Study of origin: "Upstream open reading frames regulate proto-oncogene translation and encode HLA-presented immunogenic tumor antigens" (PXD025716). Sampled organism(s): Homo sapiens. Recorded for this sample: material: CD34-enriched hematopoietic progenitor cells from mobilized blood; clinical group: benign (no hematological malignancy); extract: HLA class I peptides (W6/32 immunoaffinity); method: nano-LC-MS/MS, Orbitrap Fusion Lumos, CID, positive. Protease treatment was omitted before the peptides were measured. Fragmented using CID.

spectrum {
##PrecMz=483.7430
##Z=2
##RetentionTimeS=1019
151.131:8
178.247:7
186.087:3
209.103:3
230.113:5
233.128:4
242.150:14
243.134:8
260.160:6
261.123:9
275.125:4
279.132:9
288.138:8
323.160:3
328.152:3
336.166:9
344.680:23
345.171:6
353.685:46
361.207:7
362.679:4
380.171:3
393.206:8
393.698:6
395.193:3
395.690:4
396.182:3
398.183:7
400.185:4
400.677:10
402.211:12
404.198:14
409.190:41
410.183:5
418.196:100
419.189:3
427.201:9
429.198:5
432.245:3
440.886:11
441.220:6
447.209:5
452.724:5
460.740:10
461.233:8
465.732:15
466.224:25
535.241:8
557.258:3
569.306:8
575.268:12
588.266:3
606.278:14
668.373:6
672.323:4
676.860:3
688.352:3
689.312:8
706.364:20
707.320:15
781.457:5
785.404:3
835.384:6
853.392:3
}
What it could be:
* YPHHATQL: 0.99
PTMs: none; Molecular formula: C44H63N13O12; Monoisotopic mass: 965.4719 Da; Explained intensity: 65%; Backbone bonds with an ion: 7 of 7; Source protein: Ataxin-2-like protein (ATXN2L, Q8WWM7); Species: Homo sapiens; Neutral mass: 965.471 Da; Order taken from the database: none
Marked peaks:
mz,ion
260.160,y2
361.207,y3
432.245,y4
569.306,y5
706.364,y6
353.685,y6++
402.211,y7++
261.123,b2
398.183,b3
535.241,b4
606.278,b5
707.320,b6
835.384,b7
418.196,b7++
242.150,y2-H2O
243.134,y2-NH3
688.352,y6-H2O
344.680,y6-H2O++
345.171,y6-NH3++
785.404,y7-H2O
393.206,y7-H2O++
393.698,y7-NH3++
380.171,b3-H2O
588.266,b5-H2O
689.312,b6-H2O
409.190,b7-H2O++
233.128,a2
209.103,internal-HA
230.113,internal-TQ
275.125,internal-HH
447.209,internal-HHAT
672.323,internal-PHHATQ